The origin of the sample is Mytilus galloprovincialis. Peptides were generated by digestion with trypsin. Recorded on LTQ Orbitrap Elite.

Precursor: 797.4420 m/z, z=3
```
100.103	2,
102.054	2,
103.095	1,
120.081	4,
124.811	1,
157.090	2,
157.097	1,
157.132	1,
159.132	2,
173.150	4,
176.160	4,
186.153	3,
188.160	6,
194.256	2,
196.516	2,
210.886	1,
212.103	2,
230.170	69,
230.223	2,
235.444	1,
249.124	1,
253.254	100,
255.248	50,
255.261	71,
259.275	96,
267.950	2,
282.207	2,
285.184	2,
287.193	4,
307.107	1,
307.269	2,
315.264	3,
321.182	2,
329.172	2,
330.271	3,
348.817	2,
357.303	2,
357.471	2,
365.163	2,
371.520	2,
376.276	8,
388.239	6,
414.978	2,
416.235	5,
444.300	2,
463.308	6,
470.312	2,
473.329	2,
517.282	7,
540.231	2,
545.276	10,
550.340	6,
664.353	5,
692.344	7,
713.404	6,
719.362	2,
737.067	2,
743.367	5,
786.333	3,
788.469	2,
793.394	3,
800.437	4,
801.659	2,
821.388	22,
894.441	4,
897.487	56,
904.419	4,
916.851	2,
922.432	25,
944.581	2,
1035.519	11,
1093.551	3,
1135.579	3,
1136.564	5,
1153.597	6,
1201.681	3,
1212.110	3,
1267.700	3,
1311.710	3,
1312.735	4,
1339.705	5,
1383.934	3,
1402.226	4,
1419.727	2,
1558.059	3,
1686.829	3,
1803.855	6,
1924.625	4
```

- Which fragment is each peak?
  376.276 y1; 463.308 y2; 550.340 y3; 713.404 y4; 800.437 y5; 897.487 y6; 287.193 b1; 416.235 b2; 545.276 b3; 692.344 b4; 821.388 b5; 922.432 b6; 1035.519 b7; 1136.564 b8; 904.419 b6-H2O; 388.239 a2; 517.282 a3; 664.353 a4; 793.394 a5; 894.441 a6; 102.054 imm. E; 120.081 imm. F; 230.170 tag ion

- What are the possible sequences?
  [TMT6plex]-GEEFETITK[TMT6plex]PSYSSK[TMT6plex]
Match confidence: confident, 99%
Other candidates: none in contention

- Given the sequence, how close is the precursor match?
  Computed m/z 797.4401, giving +2.4 ppm error.